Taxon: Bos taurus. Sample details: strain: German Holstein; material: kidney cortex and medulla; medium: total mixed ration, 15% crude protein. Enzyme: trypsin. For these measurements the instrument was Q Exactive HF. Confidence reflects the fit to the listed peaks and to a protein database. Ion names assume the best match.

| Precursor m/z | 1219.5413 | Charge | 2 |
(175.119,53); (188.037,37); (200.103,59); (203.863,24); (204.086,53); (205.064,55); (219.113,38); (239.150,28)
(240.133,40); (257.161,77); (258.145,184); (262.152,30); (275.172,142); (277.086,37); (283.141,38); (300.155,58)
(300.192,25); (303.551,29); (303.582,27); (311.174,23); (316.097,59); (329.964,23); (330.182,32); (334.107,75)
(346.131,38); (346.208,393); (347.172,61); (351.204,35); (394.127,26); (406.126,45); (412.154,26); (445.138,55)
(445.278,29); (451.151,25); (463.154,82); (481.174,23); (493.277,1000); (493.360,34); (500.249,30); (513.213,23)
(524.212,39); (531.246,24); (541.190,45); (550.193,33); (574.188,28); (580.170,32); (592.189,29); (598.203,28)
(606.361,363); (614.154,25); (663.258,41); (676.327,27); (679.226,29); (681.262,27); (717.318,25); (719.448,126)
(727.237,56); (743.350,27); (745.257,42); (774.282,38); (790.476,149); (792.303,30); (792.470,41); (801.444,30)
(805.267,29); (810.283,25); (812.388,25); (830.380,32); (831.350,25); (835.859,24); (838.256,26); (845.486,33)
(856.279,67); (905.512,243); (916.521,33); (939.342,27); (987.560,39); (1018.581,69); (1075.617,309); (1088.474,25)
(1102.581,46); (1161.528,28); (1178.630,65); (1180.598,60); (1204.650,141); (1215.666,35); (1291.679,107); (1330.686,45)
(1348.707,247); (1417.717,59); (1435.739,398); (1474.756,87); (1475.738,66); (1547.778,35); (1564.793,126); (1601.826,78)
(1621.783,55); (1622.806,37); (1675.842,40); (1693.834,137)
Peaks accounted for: 275.17 is y2, 346.21 is y3, 493.28 is y4, 606.36 is y5, 719.45 is y6, 790.48 is y7, 905.51 is y8, 1018.58 is y9, 1075.62 is y10, 1204.65 is y11, 1291.68 is y12, 1348.71 is y13, 1435.74 is y14, 1564.79 is y15, 1693.83 is y16, 412.15 is b3, 541.19 is b4, 745.26 is b6, 257.16 is y2-H2O, 258.15 is y2-NH3, 1330.69 is y13-H2O, 1417.72 is y14-H2O, 1547.78 is y15-NH3, 1675.84 is y16-H2O, 727.24 is b6-H2O, 856.28 is b7-H2O, 939.34 is b8-CH4SO, 200.10 is internal AQ, 205.06 is internal GM[+15.9949], 219.11 is internal FA, 277.09 is internal M[+15.9949]E, 300.16 is internal LEG, 316.10 is internal EGM[+15.9949]-H2O, 334.11 is internal EGM[+15.9949], 347.17 is internal FAQ, 394.13 is internal C[+47.9847]LE, 406.13 is internal M[+15.9949]EE, 445.28 is internal ALIF, 451.15 is internal C[+47.9847]LEG
Leading candidate: FC[+47.9847]LEGM[+15.9949]EESGSEGLDALIFAQK (fairly confident)
Modifications: trioxidation on C2 and oxidation on M6
Elemental formula: C103H160N24O40S2
Backbone bonds with an ion: 17 of 21
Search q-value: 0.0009
Protein match: Cytosolic non-specific dipeptidase (CNDP2, Q3ZC84)
Position in protein: 160-181
Species: Bos taurus
Neutral mass: 2437.068 Da
Order not fixed by the main ion series: F1-L3, G5-M6, Q21-K22